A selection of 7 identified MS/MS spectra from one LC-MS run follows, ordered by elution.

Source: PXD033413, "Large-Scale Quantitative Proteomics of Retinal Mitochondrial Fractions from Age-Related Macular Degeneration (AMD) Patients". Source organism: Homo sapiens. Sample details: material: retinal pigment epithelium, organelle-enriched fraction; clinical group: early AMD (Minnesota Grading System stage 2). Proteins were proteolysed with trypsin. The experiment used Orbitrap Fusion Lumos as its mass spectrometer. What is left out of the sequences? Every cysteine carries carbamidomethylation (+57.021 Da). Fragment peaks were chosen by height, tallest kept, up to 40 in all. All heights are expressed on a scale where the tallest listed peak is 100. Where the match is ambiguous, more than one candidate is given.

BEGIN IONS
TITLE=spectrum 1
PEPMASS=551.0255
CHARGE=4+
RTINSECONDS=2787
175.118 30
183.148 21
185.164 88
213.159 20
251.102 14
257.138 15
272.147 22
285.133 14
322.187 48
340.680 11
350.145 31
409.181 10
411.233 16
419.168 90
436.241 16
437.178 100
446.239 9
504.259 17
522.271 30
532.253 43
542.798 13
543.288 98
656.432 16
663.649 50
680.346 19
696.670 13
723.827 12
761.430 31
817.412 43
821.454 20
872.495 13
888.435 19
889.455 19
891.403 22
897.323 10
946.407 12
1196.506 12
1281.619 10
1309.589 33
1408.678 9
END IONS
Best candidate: LVSSLREEDEYSIHPPSSR (prob. 0.90)
Mods: none
Neutral mass: 2200.073 Da
Stretches of unproven order: S3-E10, Y11-S12, P16-S18
Marked peaks: 175.118: y1, 446.239: y4, 543.288: y5, 272.147: y5(2+), 680.346: y6, 340.680: y6(2+), 522.271: y9(2+), 663.649: y17(3+), 696.670: y18(3+), 213.159: b2, 1408.678: b12, 185.164: a2

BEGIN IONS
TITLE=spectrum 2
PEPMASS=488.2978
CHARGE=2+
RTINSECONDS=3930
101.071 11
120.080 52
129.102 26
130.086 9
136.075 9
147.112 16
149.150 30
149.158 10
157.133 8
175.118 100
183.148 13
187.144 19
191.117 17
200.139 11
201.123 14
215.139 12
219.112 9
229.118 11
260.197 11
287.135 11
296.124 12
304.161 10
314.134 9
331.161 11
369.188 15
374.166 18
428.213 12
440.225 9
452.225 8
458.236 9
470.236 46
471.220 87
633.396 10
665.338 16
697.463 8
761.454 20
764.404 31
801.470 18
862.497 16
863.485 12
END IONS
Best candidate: LTQIM[Oxidation]LLK (prob. 0.90)
Mods: oxidation on M5
Neutral mass: 974.581 Da
Stretches of unproven order: I4-L6
Marked peaks: 147.112: y1, 260.197: y2, 633.396: y5, 761.454: y6, 862.497: y7, 215.139: b2, 129.102: y1-18, 130.086: y1-17, 187.144: a2, 101.071: Imm-Q

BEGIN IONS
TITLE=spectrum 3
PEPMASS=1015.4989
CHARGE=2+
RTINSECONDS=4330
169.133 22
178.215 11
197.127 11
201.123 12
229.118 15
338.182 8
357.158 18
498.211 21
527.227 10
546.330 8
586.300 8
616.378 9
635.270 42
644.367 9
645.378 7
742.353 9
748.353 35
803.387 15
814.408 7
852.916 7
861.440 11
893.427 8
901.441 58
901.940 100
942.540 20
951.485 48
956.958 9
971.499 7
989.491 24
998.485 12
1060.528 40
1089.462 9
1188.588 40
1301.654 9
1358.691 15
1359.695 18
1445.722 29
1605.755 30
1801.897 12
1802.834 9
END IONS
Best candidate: VEPVCSGLQAQILHCYR (prob. 0.99)
Mods: only the fixed ones
Neutral mass: 2028.983 Da
Stretches of unproven order: V1-E2, G7-L8, Y16-R17
Marked peaks: 338.182: y2, 498.211: y3, 635.270: y4, 748.353: y5, 861.440: y6, 989.491: y7, 1060.528: y8, 1188.588: y9, 1358.691: y11, 1445.722: y12, 1605.755: y13, 803.387: y13(2+), 852.916: y14(2+), 1801.897: y15, 901.441: y15(2+), 229.118: b2, 956.958: y16-18(2+), 201.123: a2, 169.133: internal PV-28, 197.127: internal PV, 357.158: internal PVC, 901.940: y15(2+) 13C, 1359.695: y11 13C

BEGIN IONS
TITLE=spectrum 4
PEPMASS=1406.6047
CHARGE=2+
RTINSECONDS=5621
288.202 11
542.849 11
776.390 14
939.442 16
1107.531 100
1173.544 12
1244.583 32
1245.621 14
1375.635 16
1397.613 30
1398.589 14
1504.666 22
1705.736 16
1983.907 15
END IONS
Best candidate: EFGDTGEGWETVEMHPAYTEEELR (prob. 0.90)
Mods: none
Neutral mass: 2811.195 Da
Stretches of unproven order: E1-V12, P16-A17, T19-E22, L23-R24
Marked peaks: 288.202: y2, 776.390: y6, 939.442: y7, 1107.531: y9, 1244.583: y10, 1375.635: y11, 1504.666: y12, 1397.613: precursor-18(2+)

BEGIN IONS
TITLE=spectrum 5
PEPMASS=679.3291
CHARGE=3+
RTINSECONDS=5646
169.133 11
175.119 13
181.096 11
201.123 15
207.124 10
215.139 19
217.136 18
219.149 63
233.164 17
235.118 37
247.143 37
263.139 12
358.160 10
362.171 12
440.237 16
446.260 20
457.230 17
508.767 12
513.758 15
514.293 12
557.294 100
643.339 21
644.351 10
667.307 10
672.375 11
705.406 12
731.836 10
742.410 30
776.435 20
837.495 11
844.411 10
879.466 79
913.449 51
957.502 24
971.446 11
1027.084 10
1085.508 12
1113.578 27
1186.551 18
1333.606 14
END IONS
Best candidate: VFVDIEFTGDPHQFEQK (prob. 0.90)
Mods: none
Neutral mass: 2034.965 Da
Stretches of unproven order: V1-F2, V3-I5, G9-D10, P11-K17
Marked peaks: 913.449: y7, 457.230: y7(2+), 1085.508: y9, 1186.551: y10, 1333.606: y11, 667.307: y11(2+), 731.836: y12(2+), 247.143: b2, 219.149: a2, 358.160: internal DIE, 362.171: internal FVD

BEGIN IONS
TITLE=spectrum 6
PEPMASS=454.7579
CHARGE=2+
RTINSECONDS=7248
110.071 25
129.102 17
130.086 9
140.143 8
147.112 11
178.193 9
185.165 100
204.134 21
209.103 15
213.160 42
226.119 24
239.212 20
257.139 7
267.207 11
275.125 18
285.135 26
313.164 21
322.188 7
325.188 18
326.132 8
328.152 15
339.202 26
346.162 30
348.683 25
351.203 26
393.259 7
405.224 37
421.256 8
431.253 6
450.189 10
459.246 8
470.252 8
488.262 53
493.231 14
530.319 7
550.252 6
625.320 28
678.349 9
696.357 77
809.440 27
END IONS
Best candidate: AHVLHFGK (prob. 0.98)
Mods: none
Neutral mass: 907.501 Da
Stretches of unproven order: A1-H2, V3-L4
Marked peaks: 147.112: y1, 204.134: y2, 351.203: y3, 488.262: y4, 209.103: b2, 421.256: b4, 129.102: y1-18, 130.086: y1-17, 470.252: y4-18, 393.259: a4, 110.071: Imm-H

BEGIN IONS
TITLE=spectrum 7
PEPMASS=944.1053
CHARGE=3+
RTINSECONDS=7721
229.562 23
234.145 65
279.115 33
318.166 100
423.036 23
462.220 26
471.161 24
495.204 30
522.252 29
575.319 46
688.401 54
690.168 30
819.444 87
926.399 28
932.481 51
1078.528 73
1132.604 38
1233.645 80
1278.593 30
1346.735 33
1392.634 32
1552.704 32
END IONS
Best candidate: GSEYLLEQSSLACNAECVMLQNVSK (prob. 0.90)
Mods: only the fixed ones
Neutral mass: 2829.294 Da
Stretches of unproven order: G1-C13, A15-E16, C17-V18, Q21-V23, S24-K25
Marked peaks: 234.145: y2, 575.319: y5, 688.401: y6, 819.444: y7, 1078.528: y9, 1278.593: y11, 1392.634: y12, 1552.704: b14
Further peaks fit a co-eluting peptide: LENWITSLAESQLQTR (2+, m/z 944.99): 932.481: y8, 1132.604: y10, 1233.645: y11, 1346.735: y12